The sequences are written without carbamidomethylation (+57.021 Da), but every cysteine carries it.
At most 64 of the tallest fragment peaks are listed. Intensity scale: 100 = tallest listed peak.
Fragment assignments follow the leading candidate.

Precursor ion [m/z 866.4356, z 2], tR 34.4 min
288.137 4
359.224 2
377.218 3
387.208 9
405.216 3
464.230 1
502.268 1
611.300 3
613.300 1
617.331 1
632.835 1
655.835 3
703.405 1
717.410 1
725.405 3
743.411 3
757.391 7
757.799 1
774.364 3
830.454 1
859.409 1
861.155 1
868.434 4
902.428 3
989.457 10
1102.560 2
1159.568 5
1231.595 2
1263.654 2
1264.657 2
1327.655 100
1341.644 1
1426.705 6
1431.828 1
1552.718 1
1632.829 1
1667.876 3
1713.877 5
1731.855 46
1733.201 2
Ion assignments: 464.23 y4; 611.30 y5 +F; 774.36 y6 +Y; 902.43 y7 +Q; 989.46 y8 +S; 1102.56 y9 +L; 1159.57 y10 +G; 1327.66 y12 +PA; 1426.71 y13 +V; 757.39 y14(2+) +S; 405.22 b4; 502.27 b5 +P; 743.41 b8 +AGL; 830.45 b9 +S; 1263.65 y12-CH4SO; 288.14 b3-H2O; 387.21 b4-H2O; 725.41 b8-H2O; 377.22 a4; 1731.86 prec; 1264.66 y12-CH4SO iso1
Matches:
* FASVPAGLSQYFAM(+15.99)AR - very high
Modified residues: oxidation on M14
Formula: C79H118N20O22S
Calculated mass: 1730.8450 Da
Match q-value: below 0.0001

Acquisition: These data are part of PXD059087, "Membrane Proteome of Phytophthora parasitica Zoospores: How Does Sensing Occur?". Source organism: Phytophthora nicotianae. The study asks which membrane proteins of Phytophthora parasitica zoospores could mediate environmental sensing, and whether they are polarized between flagella and cell body. Flagella and cell bodies were separated by vortexing, enriched for membrane proteins, gel-fractionated into bands and analysed by label-free LC-MS/MS in four biological replicates per fraction. Sample details: material: zoospore flagella membrane fraction; time: zoospore stage; medium: V8 liquid medium, then 2% water agar for 7 days, zoospores released in water; extract: membrane-enriched (Mem-PER), SDS-PAGE gel band in-gel tryptic digest. The sample was digested using trypsin. Spectra were acquired on timsTOF Pro.